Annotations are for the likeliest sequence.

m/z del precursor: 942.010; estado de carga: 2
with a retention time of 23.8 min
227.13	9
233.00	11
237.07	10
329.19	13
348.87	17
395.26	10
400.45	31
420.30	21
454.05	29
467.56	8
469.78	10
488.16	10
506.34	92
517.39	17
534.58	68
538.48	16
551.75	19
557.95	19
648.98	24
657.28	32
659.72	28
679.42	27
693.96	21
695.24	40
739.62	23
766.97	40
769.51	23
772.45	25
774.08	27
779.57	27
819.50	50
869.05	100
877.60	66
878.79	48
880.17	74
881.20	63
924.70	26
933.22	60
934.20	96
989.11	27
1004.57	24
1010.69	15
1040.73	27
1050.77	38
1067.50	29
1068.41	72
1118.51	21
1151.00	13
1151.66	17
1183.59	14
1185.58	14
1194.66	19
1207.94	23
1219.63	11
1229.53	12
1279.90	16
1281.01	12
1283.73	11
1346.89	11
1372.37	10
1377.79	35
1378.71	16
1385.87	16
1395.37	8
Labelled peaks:
- y4+, 506.34
- y9+, 1118.51
- b3+, 329.19
- b4+, 400.45
- b12+, 1377.79
- b14++, 819.50
- b15++, 869.05
- p-H2O++, 933.22
- b12+ 13C, 1378.71
Best candidate: TNLAVHEDKNRVPYVK
Conf.: fairly high, 90%
Mods: none
Molecular formula: C83H135N25O25
Bonds covered: 6 of 15
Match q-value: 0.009
Observed mass: 1882.005 Da

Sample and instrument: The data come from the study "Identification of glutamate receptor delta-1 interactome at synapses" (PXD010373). Material from Mus musculus was analysed. Recorded for this sample: strain: Swiss; material: brain synaptic membrane fraction; time: postnatal day 15; extract: immunoprecipitation, on-bead tryptic digest. Enzyme used for proteolysis: trypsin. Setup: Orbitrap Fusion Lumos, HCD. MS2 resolution: low (0.5 m/z tolerance).